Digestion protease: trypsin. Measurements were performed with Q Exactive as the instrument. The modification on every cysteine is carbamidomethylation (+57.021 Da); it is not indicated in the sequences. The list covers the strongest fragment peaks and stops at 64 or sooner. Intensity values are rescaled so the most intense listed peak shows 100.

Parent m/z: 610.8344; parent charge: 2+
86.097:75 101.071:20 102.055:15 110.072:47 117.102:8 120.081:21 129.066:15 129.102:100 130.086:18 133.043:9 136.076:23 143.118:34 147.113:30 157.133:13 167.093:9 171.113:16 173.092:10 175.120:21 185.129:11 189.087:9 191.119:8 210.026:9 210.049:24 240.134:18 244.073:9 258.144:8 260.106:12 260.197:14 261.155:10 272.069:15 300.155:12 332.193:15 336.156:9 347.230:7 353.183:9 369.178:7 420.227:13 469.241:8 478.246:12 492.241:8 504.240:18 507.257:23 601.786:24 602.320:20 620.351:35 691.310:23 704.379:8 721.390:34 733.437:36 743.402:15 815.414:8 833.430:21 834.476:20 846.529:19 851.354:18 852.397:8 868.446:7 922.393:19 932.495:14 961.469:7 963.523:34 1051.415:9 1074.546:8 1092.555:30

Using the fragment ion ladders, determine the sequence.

Taking the precursor at m/z 610.8344 with its charge of 2+, we get a neutral mass of 1219.654 Da.

Beginning at water plus a proton (19.018), read the y ions from the C-terminus:
y1 147.113: +128.095 = K
y2 260.197: +113.084 = L/I
y3 420.227: +160.030 = C(+57.02)
y4 507.257: +87.030 = S
y5 620.351: +113.094 = L/I
y6 721.390: +101.039 = T
y7 834.476: +113.086 = L/I
y8 963.523: +129.047 = E
y9 1092.555: +129.032 = E
From the final y ion to the full peptide (MH+): 128.11 = K

Stepping through the b ions from the N-terminus, beginning from a proton (1.007):
b2 258.144: +257.137 = a mass that would fit E + K, or R + T
b? 961.469: +703.325 = a gap, not read here
b? 1074.546: +113.077 = L/I
Gap between the last b ion and the whole peptide (MH+, less water): 128.10 = K

Match = KEELTLSCIK, mass (calc.) = 1219.648 Da. Note that the steps do not separate L from I.

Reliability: 99%
Fragment matches: 86.10 = L/I immonium, 102.06 = E immonium, 129.10 = y1-H2O, 130.09 = y1-NH3, 133.04 = C(cam) immonium, 147.11 = y1, 240.13 = b2-H2O, 258.14 = b2, 260.20 = y2, 369.18 = b3-H2O, 420.23 = y3, 507.26 = y4, 602.32 = p-NH3(2+), 620.35 = y5, 721.39 = y6, 834.48 = y7, 961.47 = b8, 963.52 = y8, 1074.55 = b9, 1092.56 = y9